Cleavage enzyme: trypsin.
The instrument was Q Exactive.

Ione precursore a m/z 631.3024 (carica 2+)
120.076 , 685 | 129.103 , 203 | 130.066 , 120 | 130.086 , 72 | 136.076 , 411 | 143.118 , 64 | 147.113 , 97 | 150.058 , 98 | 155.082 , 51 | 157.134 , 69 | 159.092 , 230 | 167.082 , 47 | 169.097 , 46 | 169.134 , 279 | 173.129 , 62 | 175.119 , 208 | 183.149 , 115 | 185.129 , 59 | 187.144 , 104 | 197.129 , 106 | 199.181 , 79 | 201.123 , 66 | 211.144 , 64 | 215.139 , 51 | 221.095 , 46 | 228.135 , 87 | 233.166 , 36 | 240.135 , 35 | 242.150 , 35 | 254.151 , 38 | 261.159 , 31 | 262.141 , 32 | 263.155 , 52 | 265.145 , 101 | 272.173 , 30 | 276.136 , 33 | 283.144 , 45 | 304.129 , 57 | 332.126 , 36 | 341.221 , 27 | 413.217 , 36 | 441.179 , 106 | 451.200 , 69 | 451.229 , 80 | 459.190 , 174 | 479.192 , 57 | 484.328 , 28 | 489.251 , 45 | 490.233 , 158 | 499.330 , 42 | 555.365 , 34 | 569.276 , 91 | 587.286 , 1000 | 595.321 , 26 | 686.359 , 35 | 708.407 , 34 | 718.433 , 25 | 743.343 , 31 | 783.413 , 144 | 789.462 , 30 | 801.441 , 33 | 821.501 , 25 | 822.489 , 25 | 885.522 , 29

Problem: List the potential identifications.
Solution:
1) [-17.0265]-QGYFPVPPMDK, near certain

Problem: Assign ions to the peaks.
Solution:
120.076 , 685 n/a | 129.103 , 203 y1-H2O | 130.066 , 120 n/a | 130.086 , 72 y1-NH3 | 136.076 , 411 Imm-Y | 143.118 , 64 n/a | 147.113 , 97 y1 | 150.058 , 98 n/a | 155.082 , 51 n/a | 157.134 , 69 n/a | 159.092 , 230 n/a | 167.082 , 47 n/a | 169.097 , 46 n/a | 169.134 , 279 n/a | 173.129 , 62 n/a | 175.119 , 208 n/a | 183.149 , 115 n/a | 185.129 , 59 n/a | 187.144 , 104 n/a | 197.129 , 106 n/a | 199.181 , 79 n/a | 201.123 , 66 n/a | 211.144 , 64 n/a | 215.139 , 51 n/a | 221.095 , 46 n/a | 228.135 , 87 n/a | 233.166 , 36 n/a | 240.135 , 35 n/a | 242.150 , 35 n/a | 254.151 , 38 n/a | 261.159 , 31 n/a | 262.141 , 32 y2 | 263.155 , 52 n/a | 265.145 , 101 n/a | 272.173 , 30 n/a | 276.136 , 33 n/a | 283.144 , 45 n/a | 304.129 , 57 a3 | 332.126 , 36 b3 | 341.221 , 27 n/a | 413.217 , 36 n/a | 441.179 , 106 internal PPMD | 451.200 , 69 a4 | 451.229 , 80 n/a | 459.190 , 174 n/a | 479.192 , 57 b4 | 484.328 , 28 n/a | 489.251 , 45 n/a | 490.233 , 158 y4 | 499.330 , 42 n/a | 555.365 , 34 n/a | 569.276 , 91 y5-H2O | 587.286 , 1000 y5 | 595.321 , 26 n/a | 686.359 , 35 y6 | 708.407 , 34 n/a | 718.433 , 25 n/a | 743.343 , 31 n/a | 783.413 , 144 y7 | 789.462 , 30 n/a | 801.441 , 33 n/a | 821.501 , 25 n/a | 822.489 , 25 n/a | 885.522 , 29 n/a

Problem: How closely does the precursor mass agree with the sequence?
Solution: Theoretical m/z = 631.2997, thus error = +4.2 ppm.

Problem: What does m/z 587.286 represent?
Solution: The ion at m/z 587.286 is y5, corresponding to the last 5 residues (PPMDK), charge 1+.